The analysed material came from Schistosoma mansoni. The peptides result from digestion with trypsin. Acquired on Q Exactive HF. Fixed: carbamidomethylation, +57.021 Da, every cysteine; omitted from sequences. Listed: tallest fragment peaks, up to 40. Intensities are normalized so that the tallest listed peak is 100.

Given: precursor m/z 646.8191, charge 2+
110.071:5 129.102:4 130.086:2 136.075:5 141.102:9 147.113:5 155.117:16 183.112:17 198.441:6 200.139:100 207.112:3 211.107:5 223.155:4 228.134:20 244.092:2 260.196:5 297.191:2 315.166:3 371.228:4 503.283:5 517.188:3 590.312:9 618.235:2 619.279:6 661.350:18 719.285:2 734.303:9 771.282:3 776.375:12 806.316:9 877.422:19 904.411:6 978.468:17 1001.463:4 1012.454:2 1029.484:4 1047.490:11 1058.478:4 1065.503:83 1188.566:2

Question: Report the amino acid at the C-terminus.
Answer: Lysine, written K.

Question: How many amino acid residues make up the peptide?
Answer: Residues: 12.

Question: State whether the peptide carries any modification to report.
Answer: The answer is no.

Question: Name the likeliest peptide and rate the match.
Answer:
#1 NISTTDASNEIK (prob. 99%)

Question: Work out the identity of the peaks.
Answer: 147.113 [y1]; 260.196 [y2]; 503.283 [y4]; 590.312 [y5]; 661.350 [y6]; 776.375 [y7]; 877.422 [y8]; 978.468 [y9]; 1065.503 [y10]; 228.134 [b2]; 315.166 [b3]; 129.102 [y1-H2O]; 130.086 [y1-NH3]; 371.228 [y3-H2O]; 1047.490 [y10-H2O]; 211.107 [b2-NH3]; 200.139 [a2]; 244.092 [int(NE)]
Probably co-isolated: AYGPGLDSNENR, charge 2, m/z 646.80; its peaks: 619.279 [y5]; 734.303 [y6]; 904.411 [y8]; 1001.463 [y9]; 1058.478 [y10]